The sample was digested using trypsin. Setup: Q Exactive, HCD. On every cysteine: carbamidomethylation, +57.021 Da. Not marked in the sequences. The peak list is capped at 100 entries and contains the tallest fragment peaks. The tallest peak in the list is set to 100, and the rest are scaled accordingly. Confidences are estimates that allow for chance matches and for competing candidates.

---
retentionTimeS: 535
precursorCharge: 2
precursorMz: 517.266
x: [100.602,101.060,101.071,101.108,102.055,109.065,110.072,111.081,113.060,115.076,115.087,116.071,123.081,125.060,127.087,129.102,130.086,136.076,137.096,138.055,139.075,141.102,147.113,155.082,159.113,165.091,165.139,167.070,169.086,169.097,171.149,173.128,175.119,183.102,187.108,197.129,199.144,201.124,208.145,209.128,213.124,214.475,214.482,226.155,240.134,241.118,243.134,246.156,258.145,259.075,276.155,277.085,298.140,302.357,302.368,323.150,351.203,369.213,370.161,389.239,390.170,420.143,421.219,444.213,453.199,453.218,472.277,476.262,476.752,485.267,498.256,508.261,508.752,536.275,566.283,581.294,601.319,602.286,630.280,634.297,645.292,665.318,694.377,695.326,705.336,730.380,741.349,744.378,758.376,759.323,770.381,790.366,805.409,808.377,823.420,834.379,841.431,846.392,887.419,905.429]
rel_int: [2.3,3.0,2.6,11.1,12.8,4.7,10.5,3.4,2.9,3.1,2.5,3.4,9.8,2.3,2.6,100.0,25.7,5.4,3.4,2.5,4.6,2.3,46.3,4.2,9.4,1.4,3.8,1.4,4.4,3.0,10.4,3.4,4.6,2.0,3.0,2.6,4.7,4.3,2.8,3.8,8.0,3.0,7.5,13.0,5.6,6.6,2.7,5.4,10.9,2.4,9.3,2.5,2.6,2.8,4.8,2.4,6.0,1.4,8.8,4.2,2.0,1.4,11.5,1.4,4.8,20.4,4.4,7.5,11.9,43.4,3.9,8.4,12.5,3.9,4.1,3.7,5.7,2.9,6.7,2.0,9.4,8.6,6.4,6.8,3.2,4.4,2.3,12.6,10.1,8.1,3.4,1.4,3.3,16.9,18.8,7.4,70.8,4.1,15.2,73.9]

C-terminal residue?
The residue is lysine (K).

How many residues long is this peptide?
Its length is 8 residues.

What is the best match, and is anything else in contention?
KPE(+14.02)EM(+15.99)LEK
Estimated probability: 0.90

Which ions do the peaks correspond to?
{"y1+": 147.113, "y2+": 276.155, "y3+": 389.239, "y4+": 536.275, "y5+": 665.318, "y6+": 808.377, "y7+": 905.429, "y7++": 453.218, "b2+": 226.155, "b3+": 369.213, "b4+": 498.256, "b5+": 645.292, "b5++": 323.150, "b6+": 758.376, "b7+": 887.419, "b7++": 444.213, "y1-H2O+": 129.102, "y1-NH3+": 130.086, "y2-H2O+": 258.145, "y4-CH4SO+": 472.277, "y5-CH4SO+": 601.319, "y6-CH4SO+": 744.378, "y6-H2O+": 790.366, "y7-CH4SO+": 841.431, "y7-CH4SO++": 421.219, "b2-H2O+": 208.145, "b2-NH3+": 209.128, "b3-H2O+": 351.203, "b4-NH3++": 241.118, "b5-CH4SO+": 581.294, "b6-CH4SO+": 694.377, "b6-NH3+": 741.349, "b7-CH4SO+": 823.420, "a1+": 101.108, "a6+": 730.380, "p-CH4SO++": 485.267, "p-H2O++": 508.261, "p-NH3++": 508.752, "int(PE(+14.02)E)": 370.161, "int(EM(+15.99)L)": 390.170, "int(E(+14.02)EM(+15.99))": 420.143, "int(PE(+14.02)EM(+15.99)L)": 630.280, "int(PE(+14.02)EM(+15.99)LE)": 759.323, "immonium E": 102.055}

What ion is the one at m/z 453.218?
The peak at m/z 453.218 is y7++: the last 7 residues (PEEMLEK), charge 2+.

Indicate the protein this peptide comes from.
Phasin family protein (JBK99_07260, A0AAN5Q3Q8), residues 68 to 75 (shared; other genes: 4).

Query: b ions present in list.
b2, b3, b4, b5, b6 and b7.

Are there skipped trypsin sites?
Count: 0.